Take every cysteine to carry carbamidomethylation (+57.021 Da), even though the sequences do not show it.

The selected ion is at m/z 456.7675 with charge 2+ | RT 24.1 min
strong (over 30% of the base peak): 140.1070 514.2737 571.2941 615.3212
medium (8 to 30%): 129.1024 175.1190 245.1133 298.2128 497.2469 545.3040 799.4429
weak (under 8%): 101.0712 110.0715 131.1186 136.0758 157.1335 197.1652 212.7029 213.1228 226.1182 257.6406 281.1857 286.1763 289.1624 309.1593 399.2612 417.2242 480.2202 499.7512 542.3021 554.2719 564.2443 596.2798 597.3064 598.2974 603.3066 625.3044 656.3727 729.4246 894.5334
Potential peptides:
1. LK[Propionyl]TPQNR	0.90
Chemical formula: C39H69N13O12 | Share of listed intensity explained: 60% | Cleavages seen: 6 of 6 | Protein match: Pleiotropic ABC efflux transporter of multiple drugs (PDR5, P33302) | Location: 264-270 | Species: Saccharomyces cerevisiae | Neutral mass: 911.520 Da | Order not shown by the fragments: none
Marked peaks: y1 +R 175.1190, y2 +N 289.1624, y3 +Q 417.2242, y4 +P 514.2737, y4++ 257.6406, y5 +T 615.3212, y6 +K[Propionyl] 799.4429, b2 +LK[Propionyl] 298.2128, b3 +T 399.2612, y4-NH3 497.2469, y5-H2O 597.3064, y5-NH3 598.2974, b2-NH3 281.1857, internal-PQ 226.1182, internal-K[Propionyl]T 286.1763, immonium Q 101.0712

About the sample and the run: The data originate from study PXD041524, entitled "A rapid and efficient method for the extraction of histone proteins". The biological source of the sample is Saccharomyces cerevisiae. Digestion protease: trypsin. Mass spectrometer: Q Exactive HF.